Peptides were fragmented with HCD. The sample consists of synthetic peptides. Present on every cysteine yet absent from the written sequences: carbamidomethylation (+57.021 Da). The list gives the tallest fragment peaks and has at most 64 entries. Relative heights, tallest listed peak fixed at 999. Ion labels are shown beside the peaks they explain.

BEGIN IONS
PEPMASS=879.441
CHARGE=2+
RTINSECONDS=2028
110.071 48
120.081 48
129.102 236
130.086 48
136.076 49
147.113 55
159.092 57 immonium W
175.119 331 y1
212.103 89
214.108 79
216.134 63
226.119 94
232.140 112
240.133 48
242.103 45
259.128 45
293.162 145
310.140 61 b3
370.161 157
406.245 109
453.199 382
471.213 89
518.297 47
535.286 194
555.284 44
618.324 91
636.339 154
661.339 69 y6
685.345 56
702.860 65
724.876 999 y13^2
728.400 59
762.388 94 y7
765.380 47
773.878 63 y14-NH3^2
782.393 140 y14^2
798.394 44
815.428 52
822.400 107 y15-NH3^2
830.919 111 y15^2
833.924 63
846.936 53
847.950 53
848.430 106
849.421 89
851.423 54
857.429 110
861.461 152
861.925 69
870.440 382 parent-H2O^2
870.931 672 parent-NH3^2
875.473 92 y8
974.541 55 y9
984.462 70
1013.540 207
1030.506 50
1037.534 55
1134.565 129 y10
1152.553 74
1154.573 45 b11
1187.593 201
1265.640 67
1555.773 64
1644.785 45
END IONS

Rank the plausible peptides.
PPDGTRCVITGWGSVR
Reliability: 99%
Alternative assignments: none found

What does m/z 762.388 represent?
The signal at m/z 762.388 is annotated y7: the last 7 residues (TGWGSVR), charge 1+.

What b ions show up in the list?
b3 and b11.

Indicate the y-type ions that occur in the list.
y1, y6, y7, y8, y9, y10, y13, y14 and y15.

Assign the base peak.
The annotation at m/z 724.876 is y13^2, which stands for the last 13 residues (GTRCVITGWGSVR), charge 2+.